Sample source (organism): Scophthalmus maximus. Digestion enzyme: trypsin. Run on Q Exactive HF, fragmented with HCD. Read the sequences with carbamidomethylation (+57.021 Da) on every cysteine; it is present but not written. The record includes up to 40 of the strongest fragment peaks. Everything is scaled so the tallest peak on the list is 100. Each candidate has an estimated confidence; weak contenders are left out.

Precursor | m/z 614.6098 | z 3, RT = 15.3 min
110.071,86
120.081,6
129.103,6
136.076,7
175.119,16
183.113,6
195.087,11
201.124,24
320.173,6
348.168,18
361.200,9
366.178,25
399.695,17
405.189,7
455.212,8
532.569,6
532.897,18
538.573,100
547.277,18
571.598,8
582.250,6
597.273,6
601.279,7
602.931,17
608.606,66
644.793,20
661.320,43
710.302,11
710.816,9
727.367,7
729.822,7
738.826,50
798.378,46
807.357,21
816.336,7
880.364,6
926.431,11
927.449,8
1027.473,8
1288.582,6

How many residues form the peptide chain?
Residue count: 15.

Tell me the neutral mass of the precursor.
1840.808 Da [(m/z − 1.00728) × 3].

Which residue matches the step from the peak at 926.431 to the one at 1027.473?
The distance between the peaks is 101.042, which fits the residue mass of threonine (T), 101.048.

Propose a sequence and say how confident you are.
#1 EVHGMSSSTQHNWWR (99%)

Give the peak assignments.
110.07: Imm-H, 175.12: y_1, 195.09: internal HG, 201.12: a_2, 348.17: b_3-H2O, 361.20: y_2, 366.18: b_3, 399.70: y_5^2, 405.19: b_4-H2O, 455.21: y_6-NH3^2, 538.57: y_13^3, 547.28: y_3, 571.60: y_14^3, 582.25: b_11-H2O^2, 601.28: y_9^2, 608.61: prec-H2O^3, 644.79: y_10^2, 661.32: y_4, 729.82: y_12-H2O^2, 738.83: y_12^2, 798.38: y_5, 807.36: y_13^2, 926.43: y_6, 1027.47: y_7, 1288.58: y_10